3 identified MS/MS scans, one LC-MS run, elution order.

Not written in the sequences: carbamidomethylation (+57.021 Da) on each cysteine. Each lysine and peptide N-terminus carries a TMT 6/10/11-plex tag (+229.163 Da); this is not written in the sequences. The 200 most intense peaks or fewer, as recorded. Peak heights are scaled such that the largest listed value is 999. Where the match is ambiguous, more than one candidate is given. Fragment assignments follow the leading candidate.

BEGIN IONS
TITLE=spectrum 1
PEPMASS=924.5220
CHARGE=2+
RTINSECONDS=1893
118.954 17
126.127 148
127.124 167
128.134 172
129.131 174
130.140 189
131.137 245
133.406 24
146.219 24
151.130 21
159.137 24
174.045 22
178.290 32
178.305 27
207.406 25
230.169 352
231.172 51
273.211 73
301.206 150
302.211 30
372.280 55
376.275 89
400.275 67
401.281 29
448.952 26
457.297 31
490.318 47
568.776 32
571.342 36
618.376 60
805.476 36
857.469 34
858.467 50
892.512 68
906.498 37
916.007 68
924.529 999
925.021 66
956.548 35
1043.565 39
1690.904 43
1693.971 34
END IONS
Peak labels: reporter ion 126.127, reporter ion 127.124, reporter ion 128.134, reporter ion 129.131, reporter ion 130.140, reporter ion 131.137, whole tag 230.169, whole tag isotope 231.172, a1+ 273.211, b1+ 301.206, b1+ isotope 302.211, a2+ 372.280, y1+ 376.275, b2+ 400.275, b2+ isotope 401.281, b3+ 457.297, y2+ 490.318, b4+ 571.342, y3+ 618.376, b7+ 857.469, b7+ isotope 858.467, b9+ 1043.565
Best hit: AVGNTGQVSSVQNK picked at isotope +1 - 99%
Mods: only the fixed ones

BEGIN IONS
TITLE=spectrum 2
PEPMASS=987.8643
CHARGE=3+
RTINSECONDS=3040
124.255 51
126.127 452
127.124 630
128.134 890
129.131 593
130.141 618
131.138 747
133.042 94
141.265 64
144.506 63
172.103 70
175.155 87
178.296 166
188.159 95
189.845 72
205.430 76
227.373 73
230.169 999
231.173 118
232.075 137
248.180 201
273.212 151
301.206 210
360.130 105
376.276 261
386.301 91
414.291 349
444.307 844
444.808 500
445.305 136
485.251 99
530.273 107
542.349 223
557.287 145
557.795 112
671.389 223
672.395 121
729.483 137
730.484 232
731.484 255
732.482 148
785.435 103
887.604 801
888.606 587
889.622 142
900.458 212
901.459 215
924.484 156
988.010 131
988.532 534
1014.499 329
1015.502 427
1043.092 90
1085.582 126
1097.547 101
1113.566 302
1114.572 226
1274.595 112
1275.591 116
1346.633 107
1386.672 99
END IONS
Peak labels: reporter ion 126.127, reporter ion 127.124, reporter ion 128.134, reporter ion 129.131, reporter ion 130.141, reporter ion 131.138, Imm-C(cam) 133.042, whole tag 230.169, whole tag isotope 231.173, internal-CA 232.075, a1+ 273.212, b1+ 301.206, internal-CAQ 360.130, y1+ 376.276, b2+ 414.291, y4++ 444.307, y4++ isotope 444.808, b3+ 542.349, b4+ 671.389, b4+ isotope 672.395, b5+ 785.435, y4+ 887.604, y4+ isotope 888.606, b6+ 900.458, b6+ isotope 901.459, b7+ 1014.499, b7+ isotope 1015.502, a8+ 1085.582, b8+ 1113.566, b8+ isotope 1114.572
Best hit: ALQENDNVCAQLSAGGTDPGKK picked at isotope +1 - 90%
Mods: only the fixed ones
Source protein: CCR4-NOT transcription complex subunit 10 (Cnot10, Q8BH15)

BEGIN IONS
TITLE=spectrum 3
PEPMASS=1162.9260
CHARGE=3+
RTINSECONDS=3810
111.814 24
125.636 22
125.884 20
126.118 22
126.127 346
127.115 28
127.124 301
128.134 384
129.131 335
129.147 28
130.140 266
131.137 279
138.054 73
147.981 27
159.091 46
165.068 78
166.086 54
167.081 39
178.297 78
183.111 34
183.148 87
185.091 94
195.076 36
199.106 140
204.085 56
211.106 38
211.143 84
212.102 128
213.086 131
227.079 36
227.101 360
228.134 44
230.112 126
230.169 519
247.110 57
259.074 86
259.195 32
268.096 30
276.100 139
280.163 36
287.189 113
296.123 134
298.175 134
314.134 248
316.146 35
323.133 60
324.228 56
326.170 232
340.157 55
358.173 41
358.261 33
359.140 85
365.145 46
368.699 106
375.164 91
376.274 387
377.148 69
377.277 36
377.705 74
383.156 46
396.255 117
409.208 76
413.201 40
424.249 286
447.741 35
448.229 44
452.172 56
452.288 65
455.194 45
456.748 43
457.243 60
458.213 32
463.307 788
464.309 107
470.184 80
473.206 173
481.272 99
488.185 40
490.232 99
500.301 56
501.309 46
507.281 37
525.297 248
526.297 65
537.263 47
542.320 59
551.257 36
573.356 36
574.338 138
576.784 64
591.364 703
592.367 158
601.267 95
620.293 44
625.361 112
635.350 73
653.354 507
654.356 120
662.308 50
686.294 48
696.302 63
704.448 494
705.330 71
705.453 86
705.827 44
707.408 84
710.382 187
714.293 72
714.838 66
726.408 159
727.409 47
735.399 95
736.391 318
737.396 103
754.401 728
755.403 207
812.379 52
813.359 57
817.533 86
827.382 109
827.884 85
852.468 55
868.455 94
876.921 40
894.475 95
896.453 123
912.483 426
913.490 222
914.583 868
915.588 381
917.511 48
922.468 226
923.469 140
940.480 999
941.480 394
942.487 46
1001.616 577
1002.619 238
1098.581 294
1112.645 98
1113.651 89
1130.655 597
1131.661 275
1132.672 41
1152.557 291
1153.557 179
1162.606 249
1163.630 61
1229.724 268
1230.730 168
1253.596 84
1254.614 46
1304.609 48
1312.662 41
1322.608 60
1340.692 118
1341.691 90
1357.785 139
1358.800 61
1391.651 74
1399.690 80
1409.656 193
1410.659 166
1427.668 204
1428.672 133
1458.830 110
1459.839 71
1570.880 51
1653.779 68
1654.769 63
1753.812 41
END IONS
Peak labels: reporter ion 126.118, reporter ion 126.127, reporter ion 127.124, reporter ion 128.134, reporter ion 129.131, reporter ion 130.140, reporter ion 131.137, Imm-W 159.091, internal-SP-H2O 167.081, internal-PL-CO 183.148, internal-SP 185.091, internal-PE-CO 199.106, internal-PL 211.143, internal-TQ-H2O 212.102, internal-PD 213.086, internal-PE 227.101, internal-QV 228.134, internal-TQ 230.112, whole tag 230.169, internal-VM[+15.9949] 247.110, a1+ 259.195, internal-M[+15.9949]Q 276.100, internal-SPL-H2O 280.163, b1+ 287.189, internal-PDT-H2O 296.123, internal-SPL 298.175, internal-PDT 314.134, internal-VES 316.146, internal-PLL 324.228, internal-PEV 326.170, internal-QTQ 358.173, y1-H2O+ 358.261, b5-H2O++ 368.699, y1+ 376.274, internal-M[+15.9949]QT 377.148, y1+ isotope 377.277, b5++ 377.705, a2+ 396.255, internal-SPEV 413.201, b2+ 424.249, internal-PLLQ 452.288, y2+ 463.307, y2+ isotope 464.309, internal-PEVM[+15.9949] 473.206, b3-H2O+ 507.281, b3+ 525.297, b3+ isotope 526.297, y3-H2O+ 573.356, y3-NH3+ 574.338, b8++ 576.784, y3+ 591.364, y3+ isotope 592.367, internal-PEVM[+15.9949]Q 601.267, a4+ 625.361, b4-H2O+ 635.350, b4+ 653.354, b4+ isotope 654.356, b10-NH3++ 662.308, y4+ 704.448, b11-H2O++ 705.330, y4+ isotope 705.453, b11-H2O++ isotope 705.827, a5+ 726.408, a5+ isotope 727.409, b5-H2O+ 736.391, b5-H2O+ isotope 737.396, b5+ 754.401, b5+ isotope 755.403, y5+ 817.533, b13++ 827.382, b13++ isotope 827.884, b14++ 876.921, a6+ 912.483, a6+ isotope 913.490, y6+ 914.583, y6+ isotope 915.588, b6-H2O+ 922.468, b6-H2O+ isotope 923.469, b6+ 940.480, b6+ isotope 941.480, b6+ 2nd isotope 942.487, y7+ 1001.616, y7+ isotope 1002.619, y8-H2O+ 1112.645, y8-H2O+ isotope 1113.651, y8+ 1130.655, y8+ isotope 1131.661, y8+ 2nd isotope 1132.672, b8+ 1152.557, b8+ isotope 1153.557, y9+ 1229.724, y9+ isotope 1230.730, b9+ 1253.596, y10+ 1357.785, y10+ isotope 1358.800, b23++ 1391.651, b11-H2O+ 1409.656, b11-H2O+ isotope 1410.659, b11+ 1427.668, b11+ isotope 1428.672, y11+ 1458.830, y11+ isotope 1459.839
Best hit: GHTQTWPDTSSPEVM[+15.9949]QTQVESPLLQSK picked at isotope +1 - 99%
Mods: oxidation on M15
Source protein: Serine/arginine repetitive matrix protein 2 (Srrm2, Q8BTI8)

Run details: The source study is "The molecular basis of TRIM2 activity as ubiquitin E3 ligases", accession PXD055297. Species in the dataset: Homo sapiens and Mus musculus. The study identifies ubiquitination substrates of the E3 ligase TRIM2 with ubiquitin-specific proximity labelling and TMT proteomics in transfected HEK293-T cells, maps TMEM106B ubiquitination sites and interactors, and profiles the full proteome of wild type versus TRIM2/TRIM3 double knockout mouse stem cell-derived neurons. For digestion, trypsin was used. Fragmentation used: HCD.